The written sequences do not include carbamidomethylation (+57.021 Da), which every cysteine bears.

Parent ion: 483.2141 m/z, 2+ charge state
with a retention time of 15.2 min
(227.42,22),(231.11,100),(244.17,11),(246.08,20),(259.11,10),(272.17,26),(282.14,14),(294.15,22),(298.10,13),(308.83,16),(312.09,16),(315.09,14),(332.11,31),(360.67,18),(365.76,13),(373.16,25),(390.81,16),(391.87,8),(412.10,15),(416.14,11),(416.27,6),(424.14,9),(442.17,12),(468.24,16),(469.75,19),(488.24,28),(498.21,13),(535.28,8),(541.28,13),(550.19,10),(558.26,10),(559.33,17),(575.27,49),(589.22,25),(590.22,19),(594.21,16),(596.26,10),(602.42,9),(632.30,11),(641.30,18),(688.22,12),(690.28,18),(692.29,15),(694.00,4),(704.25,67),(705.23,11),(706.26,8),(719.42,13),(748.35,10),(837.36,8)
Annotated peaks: y2 = 244.17, b2-NH3 = 259.11, internal DSE = 332.11, b3-H2O = 373.16, y4 = 488.24, y5 = 575.27, b5-H2O = 589.22, b5-NH3 = 590.22, y6 = 690.28, b6-H2O = 704.25, b6-NH3 = 705.23, y7 = 837.36
What it could be:
#1 QFDSEDPK [0.99]
Calculated mass: 964.4138 Da
Precursor error: -0.1 ppm
Bonds covered: 5 of 7
Protein match: Potassium binding protein Kbp (CCNA_02779, A0A0H3C9Z0)
Species: Caulobacter vibrioides
Measured neutral mass: 964.414 Da

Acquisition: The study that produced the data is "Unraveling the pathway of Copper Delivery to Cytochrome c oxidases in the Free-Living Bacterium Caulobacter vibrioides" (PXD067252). The sample was prepared from Caulobacter vibrioides NA1000. Recorded for this sample: strain: NA1000; material: whole cells. Digestion enzyme: trypsin. Acquisition was done on timsTOF Pro.